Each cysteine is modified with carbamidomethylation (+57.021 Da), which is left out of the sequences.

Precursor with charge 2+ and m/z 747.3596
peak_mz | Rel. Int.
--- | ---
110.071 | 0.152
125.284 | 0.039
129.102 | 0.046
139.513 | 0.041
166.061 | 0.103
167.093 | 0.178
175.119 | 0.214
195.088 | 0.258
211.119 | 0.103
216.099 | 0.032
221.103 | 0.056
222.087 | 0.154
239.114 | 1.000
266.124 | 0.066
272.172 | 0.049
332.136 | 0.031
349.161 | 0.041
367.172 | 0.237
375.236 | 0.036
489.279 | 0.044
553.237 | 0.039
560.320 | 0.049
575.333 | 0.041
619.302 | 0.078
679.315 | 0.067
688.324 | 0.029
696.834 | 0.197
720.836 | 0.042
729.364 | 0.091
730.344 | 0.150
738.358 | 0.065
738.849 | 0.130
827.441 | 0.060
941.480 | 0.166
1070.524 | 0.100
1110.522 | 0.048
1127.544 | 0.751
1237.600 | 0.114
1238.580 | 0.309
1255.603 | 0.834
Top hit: THQGENN[Ammonia-loss]GLANSIR
Certainty: 0.60
Other contenders: THQGEN[Ammonia-loss]NGLANSIR (confidence 0.10)
Localization is not certain.
Annotation, taking the likeliest candidate:
m/z 110.071: immonium H
m/z 175.119: y1
m/z 211.119: a2
m/z 221.103: b2-H2O
m/z 239.114: b2
m/z 266.124: internal HQ
m/z 349.161: b3-H2O
m/z 367.172: b3
m/z 375.236: y3
m/z 489.279: y4
m/z 553.237: b5
m/z 560.320: y5
m/z 619.302: y12-H2O++
m/z 688.324: y13-NH3++
m/z 696.834: y13++
m/z 738.358: parent-H2O++
m/z 738.849: parent-NH3++
m/z 827.441: y8
m/z 941.480: y9
m/z 1070.524: y10
m/z 1110.522: y11-NH3
m/z 1127.544: y11
m/z 1237.600: y12-H2O
m/z 1238.580: y12-NH3
m/z 1255.603: y12

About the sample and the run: The sample was taken from Homo sapiens. Conditions of this sample: material: integrin adhesion complexes from keratinocytes; time: 72 h culture; extract: DTBP-crosslinked integrin adhesion complex isolation, in-gel trypsin digestion. Enzymatic digestion was performed using trypsin. Which instrument? Q Exactive HF.